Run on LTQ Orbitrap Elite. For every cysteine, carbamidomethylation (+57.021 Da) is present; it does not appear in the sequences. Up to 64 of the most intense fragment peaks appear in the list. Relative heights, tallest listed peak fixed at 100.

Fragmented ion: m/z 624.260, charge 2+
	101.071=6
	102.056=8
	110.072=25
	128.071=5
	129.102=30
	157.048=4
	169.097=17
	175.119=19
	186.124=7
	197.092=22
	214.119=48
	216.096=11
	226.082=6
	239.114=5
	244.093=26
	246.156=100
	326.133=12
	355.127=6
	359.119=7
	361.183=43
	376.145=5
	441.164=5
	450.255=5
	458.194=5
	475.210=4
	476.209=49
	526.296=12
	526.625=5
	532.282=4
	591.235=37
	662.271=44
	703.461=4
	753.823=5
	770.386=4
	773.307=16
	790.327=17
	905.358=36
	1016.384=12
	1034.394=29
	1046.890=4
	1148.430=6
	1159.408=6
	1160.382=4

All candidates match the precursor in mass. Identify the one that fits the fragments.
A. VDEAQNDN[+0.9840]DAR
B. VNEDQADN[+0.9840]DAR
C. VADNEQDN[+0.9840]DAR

Answer: B
For the b and y ions, the match counts are 6 for A, 12 for B and 6 for C.

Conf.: 0.99
Interpreted peaks: {"imm Q": 101.071, "imm E": 102.056, "y1": 175.119, "a2": 186.124, "b2-NH3": 197.092, "b2": 214.119, "int(NE-CO)": 216.096, "int(NE-H2O)": 226.082, "int(NE)": 244.093, "y2": 246.156, "b3-NH3": 326.133, "int(NED)": 359.119, "y3": 361.183, "b4-NH3": 441.164, "b4": 458.194, "y4": 476.209, "y5": 591.235, "y6": 662.271, "y7-NH3": 773.307, "y7": 790.327, "y8": 905.358, "y9-H2O": 1016.384, "y9": 1034.394, "y10": 1148.430}